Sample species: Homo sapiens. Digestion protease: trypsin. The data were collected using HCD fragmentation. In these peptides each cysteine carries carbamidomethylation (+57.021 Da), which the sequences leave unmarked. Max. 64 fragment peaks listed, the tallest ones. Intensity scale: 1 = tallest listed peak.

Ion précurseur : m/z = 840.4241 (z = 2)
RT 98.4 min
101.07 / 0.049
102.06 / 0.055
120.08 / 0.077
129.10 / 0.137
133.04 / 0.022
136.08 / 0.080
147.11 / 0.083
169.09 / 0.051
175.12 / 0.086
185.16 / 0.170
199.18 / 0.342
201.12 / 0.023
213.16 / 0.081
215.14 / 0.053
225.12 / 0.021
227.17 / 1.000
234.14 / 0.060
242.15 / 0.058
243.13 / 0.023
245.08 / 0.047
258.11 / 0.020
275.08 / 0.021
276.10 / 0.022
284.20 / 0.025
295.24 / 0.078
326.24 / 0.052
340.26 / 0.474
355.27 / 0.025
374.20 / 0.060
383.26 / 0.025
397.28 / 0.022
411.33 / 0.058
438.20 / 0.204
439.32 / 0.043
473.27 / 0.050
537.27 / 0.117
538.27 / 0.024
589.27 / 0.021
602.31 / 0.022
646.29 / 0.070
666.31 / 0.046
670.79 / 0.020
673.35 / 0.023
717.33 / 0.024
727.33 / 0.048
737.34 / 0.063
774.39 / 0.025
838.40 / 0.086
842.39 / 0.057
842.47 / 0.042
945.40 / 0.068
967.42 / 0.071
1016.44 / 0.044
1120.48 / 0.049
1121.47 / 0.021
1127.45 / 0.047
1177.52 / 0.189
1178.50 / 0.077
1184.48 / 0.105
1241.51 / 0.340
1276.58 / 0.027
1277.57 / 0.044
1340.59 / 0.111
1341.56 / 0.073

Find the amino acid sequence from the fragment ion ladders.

Taking the precursor at m/z 840.4241 with its charge of 2+, we get a neutral mass of 1678.834 Da.

Start at 19.018 (water plus a proton) and follow the y series from the C-terminus:
y1 147.11: +128.09 = K
y2 234.14: +87.03 = S
y4 438.20: +204.06 = tentatively G + M(+15.99), order unknown
y5 537.27: +99.07 = V
y6 666.31: +129.04 = E
y7 737.34: +71.03 = A
y8 838.40: +101.06 = T
y? 1184.48: +346.08 = unidentified residues
y? 1241.51: +57.03 = G
y? 1340.59: +99.08 = V
Last y ion to MH+: 339.25 = unidentified residues

b ladder, starting at 1.007 for a proton, read from the N-terminus:
b2 227.17: +226.16 = a mass that would fit L/I + L/I
b3 340.26: +113.09 = L/I
b4 439.32: +99.06 = V

These singly charged ions give only part of the sequence: <226.16>LVG<346.08>TAEV<204.06>SK. I and L are not distinguished.

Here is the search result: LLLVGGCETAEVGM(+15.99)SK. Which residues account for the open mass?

226.16: LL, 226.168 by calculation
346.08: GC(+57.02)E, 346.095 by calculation
204.06: GM(+15.99), 204.057 by calculation
The whole peptide comes to 1678.827 Da, against 1678.834 measured.

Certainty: 99%
Interpreted peaks:
mz,ion
102.06,E immonium
129.10,y1-H2O+
133.04,C(cam) immonium
147.11,y1+
185.16,int(LV-CO)
199.18,a2+
213.16,int(LV)
227.17,b2+
234.14,y2+
275.08,int(GGC)
326.24,int(LLV)
340.26,b3+
374.20,y4-CH4SO+
383.26,int(LLVG)
411.33,a4+
438.20,y4+
439.32,b4+
473.27,y5-CH4SO+
537.27,y5+
602.31,y6-CH4SO+
666.31,y6+
670.79,y13++
673.35,y7-CH4SO+
727.33,y14++
737.34,y7+
838.40,y8+
967.42,y9+
1120.48,y11-CH4SO+
1127.45,y10+
1177.52,y12-CH4SO+
1184.48,y11+
1241.51,y12+
1276.58,y13-CH4SO+
1340.59,y13+